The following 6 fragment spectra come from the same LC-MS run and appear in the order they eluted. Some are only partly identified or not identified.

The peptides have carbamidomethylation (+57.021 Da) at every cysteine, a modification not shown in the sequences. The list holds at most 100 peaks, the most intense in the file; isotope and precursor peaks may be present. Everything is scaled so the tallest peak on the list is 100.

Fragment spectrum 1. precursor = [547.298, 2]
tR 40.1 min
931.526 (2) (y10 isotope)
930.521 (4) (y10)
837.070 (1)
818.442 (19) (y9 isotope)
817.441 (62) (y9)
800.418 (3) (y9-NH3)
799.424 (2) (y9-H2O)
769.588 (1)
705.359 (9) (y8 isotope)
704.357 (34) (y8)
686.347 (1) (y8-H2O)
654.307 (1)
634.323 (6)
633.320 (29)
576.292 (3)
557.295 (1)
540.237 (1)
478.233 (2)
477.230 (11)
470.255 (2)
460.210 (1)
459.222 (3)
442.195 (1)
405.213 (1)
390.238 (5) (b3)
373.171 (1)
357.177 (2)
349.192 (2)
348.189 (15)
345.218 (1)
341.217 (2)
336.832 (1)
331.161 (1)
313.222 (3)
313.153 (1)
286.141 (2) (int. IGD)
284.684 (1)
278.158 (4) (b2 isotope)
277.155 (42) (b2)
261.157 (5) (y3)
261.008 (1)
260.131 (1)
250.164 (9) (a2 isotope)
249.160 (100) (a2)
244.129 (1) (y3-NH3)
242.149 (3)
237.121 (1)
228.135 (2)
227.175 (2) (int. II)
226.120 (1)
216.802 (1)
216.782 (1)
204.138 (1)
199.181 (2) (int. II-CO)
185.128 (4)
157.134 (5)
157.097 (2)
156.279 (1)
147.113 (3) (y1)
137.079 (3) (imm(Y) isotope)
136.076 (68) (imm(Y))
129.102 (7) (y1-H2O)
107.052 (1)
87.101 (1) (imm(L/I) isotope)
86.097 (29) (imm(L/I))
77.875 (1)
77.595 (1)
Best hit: YIIIGDTGGGK
Match probability: 75%

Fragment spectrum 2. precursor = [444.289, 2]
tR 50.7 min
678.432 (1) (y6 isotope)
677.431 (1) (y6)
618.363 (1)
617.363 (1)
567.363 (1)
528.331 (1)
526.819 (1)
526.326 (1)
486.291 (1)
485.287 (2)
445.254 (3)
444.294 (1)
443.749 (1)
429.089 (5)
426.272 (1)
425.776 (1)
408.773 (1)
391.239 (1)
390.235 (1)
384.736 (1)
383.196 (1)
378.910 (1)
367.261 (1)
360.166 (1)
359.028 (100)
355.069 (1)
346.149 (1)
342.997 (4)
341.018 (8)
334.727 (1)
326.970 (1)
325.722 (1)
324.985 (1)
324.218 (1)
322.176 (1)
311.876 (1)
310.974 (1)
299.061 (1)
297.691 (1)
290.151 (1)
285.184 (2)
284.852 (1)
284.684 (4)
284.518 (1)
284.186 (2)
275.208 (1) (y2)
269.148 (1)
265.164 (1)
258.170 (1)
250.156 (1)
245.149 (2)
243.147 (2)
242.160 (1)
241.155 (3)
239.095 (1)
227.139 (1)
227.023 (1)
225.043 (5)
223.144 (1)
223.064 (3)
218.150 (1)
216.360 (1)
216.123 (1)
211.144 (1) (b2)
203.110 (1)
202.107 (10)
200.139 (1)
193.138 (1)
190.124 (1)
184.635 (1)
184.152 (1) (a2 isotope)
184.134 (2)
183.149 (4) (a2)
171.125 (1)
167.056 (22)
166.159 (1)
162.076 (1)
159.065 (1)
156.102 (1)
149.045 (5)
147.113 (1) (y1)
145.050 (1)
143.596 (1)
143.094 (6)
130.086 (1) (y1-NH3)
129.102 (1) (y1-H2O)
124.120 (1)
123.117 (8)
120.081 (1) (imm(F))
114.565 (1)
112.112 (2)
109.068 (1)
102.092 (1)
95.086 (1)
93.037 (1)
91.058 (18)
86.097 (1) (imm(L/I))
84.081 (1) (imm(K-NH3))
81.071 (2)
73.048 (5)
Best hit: [Delta:H(2)C(2)]-ALAAFLKK
Match probability: 40%

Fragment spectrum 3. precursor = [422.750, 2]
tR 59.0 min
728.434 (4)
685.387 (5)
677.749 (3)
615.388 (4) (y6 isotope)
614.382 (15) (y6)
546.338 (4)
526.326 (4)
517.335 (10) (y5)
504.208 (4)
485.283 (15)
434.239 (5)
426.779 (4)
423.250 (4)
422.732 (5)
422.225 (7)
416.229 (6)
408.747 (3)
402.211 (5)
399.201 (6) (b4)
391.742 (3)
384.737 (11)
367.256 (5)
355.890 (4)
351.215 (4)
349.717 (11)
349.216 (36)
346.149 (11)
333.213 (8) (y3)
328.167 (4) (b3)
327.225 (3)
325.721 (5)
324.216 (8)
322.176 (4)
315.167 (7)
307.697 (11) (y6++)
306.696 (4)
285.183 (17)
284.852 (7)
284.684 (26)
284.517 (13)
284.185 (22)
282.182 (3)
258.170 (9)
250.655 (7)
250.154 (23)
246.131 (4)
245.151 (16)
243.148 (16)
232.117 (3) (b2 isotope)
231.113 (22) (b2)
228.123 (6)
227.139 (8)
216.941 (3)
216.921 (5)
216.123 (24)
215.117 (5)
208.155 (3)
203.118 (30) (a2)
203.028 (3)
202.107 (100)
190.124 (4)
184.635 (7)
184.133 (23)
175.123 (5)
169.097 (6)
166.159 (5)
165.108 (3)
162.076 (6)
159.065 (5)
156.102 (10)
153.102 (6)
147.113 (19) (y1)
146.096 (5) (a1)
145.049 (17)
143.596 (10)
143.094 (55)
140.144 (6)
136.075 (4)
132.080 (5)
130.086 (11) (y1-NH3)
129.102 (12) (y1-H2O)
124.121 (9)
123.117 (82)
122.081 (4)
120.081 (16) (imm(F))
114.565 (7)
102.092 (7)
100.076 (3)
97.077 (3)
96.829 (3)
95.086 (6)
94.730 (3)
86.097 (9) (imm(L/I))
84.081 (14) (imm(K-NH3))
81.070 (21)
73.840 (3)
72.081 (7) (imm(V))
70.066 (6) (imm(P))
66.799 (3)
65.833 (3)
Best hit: [Delta:H(2)C(2)]-FGPALSVK
Match probability: 45%

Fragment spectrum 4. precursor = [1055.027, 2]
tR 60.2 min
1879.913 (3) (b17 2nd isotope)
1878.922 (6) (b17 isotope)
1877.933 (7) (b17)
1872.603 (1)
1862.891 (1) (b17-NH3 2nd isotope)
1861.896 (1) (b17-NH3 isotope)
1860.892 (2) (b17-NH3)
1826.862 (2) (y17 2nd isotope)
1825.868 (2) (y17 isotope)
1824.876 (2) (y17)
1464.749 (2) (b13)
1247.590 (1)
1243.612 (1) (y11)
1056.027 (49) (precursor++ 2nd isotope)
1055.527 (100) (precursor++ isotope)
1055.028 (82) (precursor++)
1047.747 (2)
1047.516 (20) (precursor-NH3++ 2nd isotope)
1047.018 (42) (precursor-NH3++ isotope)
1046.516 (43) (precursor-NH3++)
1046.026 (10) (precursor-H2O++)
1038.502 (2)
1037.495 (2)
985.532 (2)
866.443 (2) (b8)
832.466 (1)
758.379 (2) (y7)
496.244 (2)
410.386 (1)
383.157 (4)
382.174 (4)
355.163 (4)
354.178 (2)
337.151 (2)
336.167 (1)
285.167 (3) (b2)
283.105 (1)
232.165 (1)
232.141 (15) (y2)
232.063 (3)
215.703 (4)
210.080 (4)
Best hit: QRPGQGLEWIGEINPSN[Deamidated]GR
Match probability: 55%

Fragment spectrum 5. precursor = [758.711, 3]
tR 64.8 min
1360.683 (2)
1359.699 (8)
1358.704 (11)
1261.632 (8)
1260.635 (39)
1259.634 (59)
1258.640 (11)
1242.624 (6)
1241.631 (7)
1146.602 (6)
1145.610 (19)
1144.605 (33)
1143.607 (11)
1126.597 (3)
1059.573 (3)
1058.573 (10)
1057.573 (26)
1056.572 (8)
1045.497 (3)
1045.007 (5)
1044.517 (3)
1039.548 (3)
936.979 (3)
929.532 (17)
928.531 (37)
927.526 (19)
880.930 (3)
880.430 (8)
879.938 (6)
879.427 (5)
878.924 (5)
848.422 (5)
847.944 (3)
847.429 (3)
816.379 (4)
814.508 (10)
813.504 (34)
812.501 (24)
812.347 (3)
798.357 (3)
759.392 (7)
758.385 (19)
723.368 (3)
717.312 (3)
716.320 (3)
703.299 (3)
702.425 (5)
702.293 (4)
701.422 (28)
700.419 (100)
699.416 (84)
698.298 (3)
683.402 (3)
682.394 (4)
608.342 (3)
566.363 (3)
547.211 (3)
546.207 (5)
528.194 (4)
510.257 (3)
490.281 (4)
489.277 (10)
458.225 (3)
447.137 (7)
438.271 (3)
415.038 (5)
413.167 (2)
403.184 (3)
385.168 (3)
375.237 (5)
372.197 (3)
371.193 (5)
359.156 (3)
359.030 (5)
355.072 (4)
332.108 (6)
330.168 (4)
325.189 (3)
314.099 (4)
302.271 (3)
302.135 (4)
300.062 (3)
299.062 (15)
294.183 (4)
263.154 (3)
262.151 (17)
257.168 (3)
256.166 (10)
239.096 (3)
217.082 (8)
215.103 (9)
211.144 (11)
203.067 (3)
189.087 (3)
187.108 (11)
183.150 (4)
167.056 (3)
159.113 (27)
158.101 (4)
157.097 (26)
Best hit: no reliable match

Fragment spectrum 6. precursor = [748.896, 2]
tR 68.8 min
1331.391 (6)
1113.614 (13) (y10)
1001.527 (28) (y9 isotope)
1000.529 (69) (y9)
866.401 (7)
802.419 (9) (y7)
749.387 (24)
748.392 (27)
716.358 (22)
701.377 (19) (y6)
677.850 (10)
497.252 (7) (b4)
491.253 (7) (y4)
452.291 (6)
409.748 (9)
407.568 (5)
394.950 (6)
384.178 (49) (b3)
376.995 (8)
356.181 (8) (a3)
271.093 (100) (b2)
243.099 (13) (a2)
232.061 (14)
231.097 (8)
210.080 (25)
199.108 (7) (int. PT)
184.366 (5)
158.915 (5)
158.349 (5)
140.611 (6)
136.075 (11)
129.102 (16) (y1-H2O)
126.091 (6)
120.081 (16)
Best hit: [Delta:H(2)C(2)]-DEILPTTPISEQK
Match probability: 85%
Order not fixed by the main ion series: D1-E2, P5-T6, P8-I9, S10-K13

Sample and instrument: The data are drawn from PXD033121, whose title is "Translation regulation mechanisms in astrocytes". Sample species: Mus musculus. Protease used: trypsin. How were the spectra acquired? On Q Exactive HF, using HCD.